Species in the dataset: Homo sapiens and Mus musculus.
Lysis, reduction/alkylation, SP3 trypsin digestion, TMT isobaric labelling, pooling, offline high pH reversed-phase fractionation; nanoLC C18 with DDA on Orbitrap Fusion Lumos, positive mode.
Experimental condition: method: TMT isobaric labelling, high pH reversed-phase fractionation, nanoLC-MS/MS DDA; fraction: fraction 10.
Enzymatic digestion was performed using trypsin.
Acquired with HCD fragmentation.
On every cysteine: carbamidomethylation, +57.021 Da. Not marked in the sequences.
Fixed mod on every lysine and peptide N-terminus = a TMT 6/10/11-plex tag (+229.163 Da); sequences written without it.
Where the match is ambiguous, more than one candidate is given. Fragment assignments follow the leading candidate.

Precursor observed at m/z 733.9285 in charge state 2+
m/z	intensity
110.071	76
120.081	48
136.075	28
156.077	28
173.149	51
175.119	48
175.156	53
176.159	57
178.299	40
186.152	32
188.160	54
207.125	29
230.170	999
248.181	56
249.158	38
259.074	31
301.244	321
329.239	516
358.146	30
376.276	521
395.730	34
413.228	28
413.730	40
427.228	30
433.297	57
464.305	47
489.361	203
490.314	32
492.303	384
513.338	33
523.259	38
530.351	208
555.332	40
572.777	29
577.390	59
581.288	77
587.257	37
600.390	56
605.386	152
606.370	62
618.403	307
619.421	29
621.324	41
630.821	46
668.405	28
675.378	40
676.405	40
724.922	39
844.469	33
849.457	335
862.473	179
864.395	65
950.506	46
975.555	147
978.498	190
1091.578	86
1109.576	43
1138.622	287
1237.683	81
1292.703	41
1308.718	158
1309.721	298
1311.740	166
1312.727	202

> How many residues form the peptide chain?
Number of residues: 8.

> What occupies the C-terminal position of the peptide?
That is lysine (K).

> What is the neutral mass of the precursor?
1465.842 Da, which is the difference m/z − 1.00728 multiplied by 2.

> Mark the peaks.
m/z 136.075: Imm-Y
m/z 230.170: cleaved tag
m/z 301.244: a(1)
m/z 329.239: b(1)
m/z 376.276: y(1)
m/z 464.305: a(2)
m/z 489.361: y(2)
m/z 492.303: b(2)
m/z 577.390: a(3)
m/z 600.390: y(3)-H2O
m/z 605.386: b(3)
m/z 618.403: y(3)
m/z 724.922: parent-H2O²⁺
m/z 844.469: y(5)-H2O
m/z 849.457: b(5)
m/z 862.473: y(5)
m/z 950.506: a(6)
m/z 975.555: y(6)
m/z 978.498: b(6)
m/z 1091.578: b(7)
m/z 1138.622: y(7)

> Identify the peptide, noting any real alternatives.
VYIEDEIK
Confidence: 99%
Could also be: -

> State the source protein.
E3 ubiquitin-protein ligase RNF139 (Rnf139, Q7TMV1, Mus musculus), residues 589 to 596.

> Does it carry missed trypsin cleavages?
The peptide contains none.

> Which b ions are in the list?
b1, b2, b3, b5, b6 and b7.

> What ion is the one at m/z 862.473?
The peak at m/z 862.473 comes from y(5), that is, the last 5 residues (EDEIK), charge 1+.